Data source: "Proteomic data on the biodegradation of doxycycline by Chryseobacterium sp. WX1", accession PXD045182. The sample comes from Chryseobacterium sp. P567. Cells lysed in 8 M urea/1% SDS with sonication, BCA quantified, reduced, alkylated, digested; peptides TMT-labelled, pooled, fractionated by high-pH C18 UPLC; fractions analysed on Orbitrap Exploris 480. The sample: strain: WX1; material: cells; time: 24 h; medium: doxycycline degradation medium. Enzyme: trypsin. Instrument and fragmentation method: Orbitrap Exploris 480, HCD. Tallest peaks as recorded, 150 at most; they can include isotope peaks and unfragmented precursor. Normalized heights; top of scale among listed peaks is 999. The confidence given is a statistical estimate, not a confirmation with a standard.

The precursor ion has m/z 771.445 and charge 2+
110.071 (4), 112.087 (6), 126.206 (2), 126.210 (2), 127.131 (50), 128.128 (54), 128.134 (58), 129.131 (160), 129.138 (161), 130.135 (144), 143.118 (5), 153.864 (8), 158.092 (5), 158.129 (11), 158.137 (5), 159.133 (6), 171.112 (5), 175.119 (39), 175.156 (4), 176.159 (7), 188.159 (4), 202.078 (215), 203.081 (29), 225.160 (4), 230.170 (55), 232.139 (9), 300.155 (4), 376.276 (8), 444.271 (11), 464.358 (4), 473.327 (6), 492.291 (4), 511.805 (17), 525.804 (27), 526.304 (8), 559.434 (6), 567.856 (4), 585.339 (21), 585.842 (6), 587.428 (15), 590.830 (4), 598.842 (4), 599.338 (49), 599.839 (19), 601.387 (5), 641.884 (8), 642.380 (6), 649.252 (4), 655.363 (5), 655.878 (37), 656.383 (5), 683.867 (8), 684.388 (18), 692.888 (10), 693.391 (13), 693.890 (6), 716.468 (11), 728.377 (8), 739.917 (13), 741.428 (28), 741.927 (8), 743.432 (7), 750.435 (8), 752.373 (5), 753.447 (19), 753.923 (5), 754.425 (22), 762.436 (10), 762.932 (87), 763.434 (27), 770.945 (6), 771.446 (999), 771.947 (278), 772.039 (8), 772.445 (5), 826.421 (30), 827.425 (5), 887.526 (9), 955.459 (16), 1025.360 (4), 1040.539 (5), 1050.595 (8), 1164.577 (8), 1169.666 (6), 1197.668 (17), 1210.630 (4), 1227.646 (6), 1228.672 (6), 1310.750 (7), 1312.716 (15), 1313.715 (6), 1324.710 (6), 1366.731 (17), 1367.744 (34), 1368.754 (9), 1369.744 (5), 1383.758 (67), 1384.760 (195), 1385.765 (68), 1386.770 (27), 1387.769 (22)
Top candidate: [TMT6plex]-K[TMT6plex]EGNYFIGR (firm)
PTMs: a TMT 6/10/11-plex tag on the N-terminus and a TMT 6/10/11-plex tag on K1; Formula: C65[13C]8H114N16[15N]2O18; Explained intensity: 69%; Bond coverage: 7 of 8; Neutral mass: 1540.875 Da; Order not fixed by the main ion series: G3-N4
Ions assigned: imm. R-17 at 112.087; reporter at 127.131; reporter at 128.128; reporter at 128.134; reporter at 129.131; reporter at 129.138; reporter at 130.135; y1-17 at 158.092; y1 at 175.119; tag ion at 230.170; y2 at 232.139; b4^2+ at 444.271; y4 at 492.291; b5^2+ at 525.804; b5^2+ isotope at 526.304; a1 at 559.434; b1 at 587.428; b6-17^2+ at 590.830; b6^2+ at 599.338; b6^2+ isotope at 599.839; y5 at 655.363; b7^2+ at 655.878; b7^2+ isotope at 656.383; b8^2+ at 684.388; b2 at 716.468; y6-17 at 752.373; precursor-18^2+ at 762.436; precursor-17^2+ at 762.932; precursor-17^2+ isotope at 763.434; precursor^2+ at 771.446; precursor^2+ isotope at 771.947; precursor^2+ 2nd isotope at 772.445; y7 at 826.421; y7 isotope at 827.425; b4 at 887.526; y8 at 955.459; b5 at 1050.595; a6 at 1169.666; b6 at 1197.668; b7 at 1310.750